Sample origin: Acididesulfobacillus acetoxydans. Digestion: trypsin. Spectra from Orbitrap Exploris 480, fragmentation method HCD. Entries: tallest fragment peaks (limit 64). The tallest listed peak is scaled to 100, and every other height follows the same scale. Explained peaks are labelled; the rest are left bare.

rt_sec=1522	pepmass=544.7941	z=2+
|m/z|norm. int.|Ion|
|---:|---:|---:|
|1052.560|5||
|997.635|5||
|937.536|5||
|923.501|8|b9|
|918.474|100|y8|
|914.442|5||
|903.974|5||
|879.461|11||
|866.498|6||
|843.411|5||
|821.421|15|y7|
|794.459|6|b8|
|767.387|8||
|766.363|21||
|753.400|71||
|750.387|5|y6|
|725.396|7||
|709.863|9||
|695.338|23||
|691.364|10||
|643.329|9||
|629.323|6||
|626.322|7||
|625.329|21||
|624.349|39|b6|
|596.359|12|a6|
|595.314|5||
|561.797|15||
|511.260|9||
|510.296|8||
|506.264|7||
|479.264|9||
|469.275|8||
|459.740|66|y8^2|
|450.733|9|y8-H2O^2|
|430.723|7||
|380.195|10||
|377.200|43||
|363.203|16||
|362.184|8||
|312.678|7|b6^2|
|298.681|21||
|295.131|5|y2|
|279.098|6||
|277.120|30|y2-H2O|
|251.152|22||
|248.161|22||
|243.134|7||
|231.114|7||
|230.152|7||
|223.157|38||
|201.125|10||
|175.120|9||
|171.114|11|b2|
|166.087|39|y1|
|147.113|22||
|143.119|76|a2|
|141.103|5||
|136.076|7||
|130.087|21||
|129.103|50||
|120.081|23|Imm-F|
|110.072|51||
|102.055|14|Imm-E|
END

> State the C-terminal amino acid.
Phenylalanine, i.e. F.

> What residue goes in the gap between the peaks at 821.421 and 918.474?
Measured gap 97.053 versus residue mass 97.053: a match to proline (P).

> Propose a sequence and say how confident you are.
GIPAREGIEF [99%]
Further peaks fit a co-eluting peptide: HIEVTDALKDYVTK (3+), giving y1 147.113, y2 248.161, b2 251.152, b3 380.195, b4 479.264, y4 510.296, b6 695.338, y7 866.498, b8 879.461, y8 937.536